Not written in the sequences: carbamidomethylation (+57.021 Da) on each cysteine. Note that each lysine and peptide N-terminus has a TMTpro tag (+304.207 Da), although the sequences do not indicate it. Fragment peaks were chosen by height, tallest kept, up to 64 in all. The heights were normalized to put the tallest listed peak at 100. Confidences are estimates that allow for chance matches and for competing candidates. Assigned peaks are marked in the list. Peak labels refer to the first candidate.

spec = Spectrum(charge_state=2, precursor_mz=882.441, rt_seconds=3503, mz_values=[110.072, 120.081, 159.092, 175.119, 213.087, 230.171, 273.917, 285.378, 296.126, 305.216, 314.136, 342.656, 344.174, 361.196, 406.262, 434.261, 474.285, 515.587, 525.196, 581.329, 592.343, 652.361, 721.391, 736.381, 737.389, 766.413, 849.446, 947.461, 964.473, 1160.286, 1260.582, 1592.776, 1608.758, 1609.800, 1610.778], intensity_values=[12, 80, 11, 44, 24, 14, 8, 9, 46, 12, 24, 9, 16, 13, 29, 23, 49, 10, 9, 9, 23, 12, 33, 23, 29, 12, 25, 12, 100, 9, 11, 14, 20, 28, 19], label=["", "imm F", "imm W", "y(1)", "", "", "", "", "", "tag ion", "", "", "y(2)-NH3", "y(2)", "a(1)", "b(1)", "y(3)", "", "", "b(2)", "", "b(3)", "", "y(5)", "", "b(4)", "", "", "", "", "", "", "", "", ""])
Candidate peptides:
- EFANFDFDIWR - 0.99
Modifications: only the fixed ones | Elemental formula: C78[13C]7H115N17[15N]2O22 | Theoretical neutral mass: 1762.8640 Da | Protein's organism: Mus musculus | Precursor neutral mass: 1762.867 Da | Order not fixed by the main ion series: F5-D6, F7-D8

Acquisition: This one is from Mus musculus. Conditions of this sample: material: medial prefrontal cortex. Digested with trypsin. The mass spectrometer used for acquisition was Orbitrap Fusion Lumos.